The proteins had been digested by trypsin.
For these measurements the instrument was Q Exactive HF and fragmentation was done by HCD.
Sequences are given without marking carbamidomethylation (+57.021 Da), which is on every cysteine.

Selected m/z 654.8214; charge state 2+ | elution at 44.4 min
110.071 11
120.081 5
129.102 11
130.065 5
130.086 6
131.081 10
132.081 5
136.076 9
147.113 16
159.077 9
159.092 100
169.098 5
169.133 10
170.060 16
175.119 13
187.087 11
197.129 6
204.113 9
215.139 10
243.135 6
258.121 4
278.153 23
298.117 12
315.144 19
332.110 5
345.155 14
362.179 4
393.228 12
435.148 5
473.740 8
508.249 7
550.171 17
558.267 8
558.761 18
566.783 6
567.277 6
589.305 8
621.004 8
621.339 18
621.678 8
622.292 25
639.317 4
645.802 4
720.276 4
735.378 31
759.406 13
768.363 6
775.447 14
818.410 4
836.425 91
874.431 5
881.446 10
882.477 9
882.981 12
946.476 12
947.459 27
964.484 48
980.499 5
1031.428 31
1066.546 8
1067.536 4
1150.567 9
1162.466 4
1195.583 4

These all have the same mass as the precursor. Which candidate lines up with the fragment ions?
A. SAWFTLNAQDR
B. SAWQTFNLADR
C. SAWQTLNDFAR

Option C: SAWQTLNDFAR.

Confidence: 0.99
Labelled peaks: 120.081 -> immonium F; 131.081 -> a2+; 159.077 -> b2+; 159.092 -> immonium W; 175.119 -> y1+; 197.129 -> int TL-H2O; 215.139 -> int TL; 258.121 -> int AW; 315.144 -> int WQ; 345.155 -> b3+; 393.228 -> y3+; 473.740 -> y8-H2O++; 508.249 -> y4+; 566.783 -> y9-H2O++; 567.277 -> y9-NH3++; 622.292 -> y5+; 735.378 -> y6+; 818.410 -> y7-H2O+; 836.425 -> y7+; 946.476 -> y8-H2O+; 947.459 -> y8-NH3+; 964.484 -> y8+; 1150.567 -> y9+